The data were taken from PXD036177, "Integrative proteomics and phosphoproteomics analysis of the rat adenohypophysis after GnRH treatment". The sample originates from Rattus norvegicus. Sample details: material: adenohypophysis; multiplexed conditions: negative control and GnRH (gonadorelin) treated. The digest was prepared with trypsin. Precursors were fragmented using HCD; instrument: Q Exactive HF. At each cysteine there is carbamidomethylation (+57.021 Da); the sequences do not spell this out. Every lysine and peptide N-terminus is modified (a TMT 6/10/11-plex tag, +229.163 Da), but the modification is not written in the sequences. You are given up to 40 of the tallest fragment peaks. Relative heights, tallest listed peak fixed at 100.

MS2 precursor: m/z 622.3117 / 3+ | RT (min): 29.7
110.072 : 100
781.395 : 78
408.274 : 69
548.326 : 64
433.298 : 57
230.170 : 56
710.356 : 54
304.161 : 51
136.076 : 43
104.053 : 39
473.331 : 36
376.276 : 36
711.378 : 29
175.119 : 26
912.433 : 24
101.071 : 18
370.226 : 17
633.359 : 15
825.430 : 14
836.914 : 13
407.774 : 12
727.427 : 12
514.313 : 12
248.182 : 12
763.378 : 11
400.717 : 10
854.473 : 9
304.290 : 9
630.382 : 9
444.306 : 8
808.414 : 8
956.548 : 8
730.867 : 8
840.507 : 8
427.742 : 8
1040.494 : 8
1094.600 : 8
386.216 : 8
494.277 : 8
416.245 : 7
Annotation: 376.276 (y1), 433.298 (y2), 548.326 (y3), 825.430 (y5), 494.277 (b2), 710.356 (b4), 781.395 (b5), 912.433 (b6), 1040.494 (b7), 808.414 (y5-NH3), 763.378 (b5-H2O), 101.071 (imm(Q)), 104.053 (imm(M)), 136.076 (imm(Y)), 230.170 (cleaved tag)
Putative peptide: TYTDAMQNYN(deam)GK (99%)
Formula: C75[13C]8H127N17[15N]2O27S
Monoisotopic mass: 1863.9079 Da
Precursor error: +2.9 ppm
Matched intensity: 51%
Protein match: Tetraspanin (Tspan7, A0A9K3Y7X8)
Organism: Rattus norvegicus
Precursor neutral mass: 1863.913 Da